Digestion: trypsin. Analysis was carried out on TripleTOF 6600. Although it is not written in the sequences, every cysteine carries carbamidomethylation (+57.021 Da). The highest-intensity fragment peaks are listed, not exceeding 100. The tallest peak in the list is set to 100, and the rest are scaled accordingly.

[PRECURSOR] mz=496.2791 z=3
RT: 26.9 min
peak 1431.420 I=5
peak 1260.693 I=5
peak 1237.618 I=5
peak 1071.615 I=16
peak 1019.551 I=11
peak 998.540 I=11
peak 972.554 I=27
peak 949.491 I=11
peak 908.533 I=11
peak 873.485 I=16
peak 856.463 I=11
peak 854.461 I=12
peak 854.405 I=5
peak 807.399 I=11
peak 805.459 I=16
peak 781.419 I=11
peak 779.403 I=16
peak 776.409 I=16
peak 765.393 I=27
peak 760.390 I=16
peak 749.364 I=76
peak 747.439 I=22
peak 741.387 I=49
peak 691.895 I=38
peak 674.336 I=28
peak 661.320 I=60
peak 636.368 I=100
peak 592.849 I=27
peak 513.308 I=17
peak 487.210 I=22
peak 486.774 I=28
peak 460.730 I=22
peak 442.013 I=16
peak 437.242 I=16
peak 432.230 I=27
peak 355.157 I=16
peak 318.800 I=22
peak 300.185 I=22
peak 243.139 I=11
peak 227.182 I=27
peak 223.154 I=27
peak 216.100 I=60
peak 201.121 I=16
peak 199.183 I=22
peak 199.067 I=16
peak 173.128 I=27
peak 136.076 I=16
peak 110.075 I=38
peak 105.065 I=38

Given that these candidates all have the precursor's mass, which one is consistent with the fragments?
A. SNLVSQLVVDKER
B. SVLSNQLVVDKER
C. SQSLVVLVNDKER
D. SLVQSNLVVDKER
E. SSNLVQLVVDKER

C, SQSLVVLVNDKER. Matching the b and y ions to the spectrum gives 0 for A, 0 for B, 10 for C, 3 for D and 0 for E.

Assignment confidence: confident
Marked peaks: 636.368 y11 2+; 216.100 b2; 661.320 y5; 691.895 y12-NH3 2+; 486.774 y8 2+; 592.849 y10 2+; 972.554 y8; 487.210 internal NDKE; 873.485 y7; 437.242 y7 2+; 760.390 y6; 1071.615 y9; 856.463 y7-NH3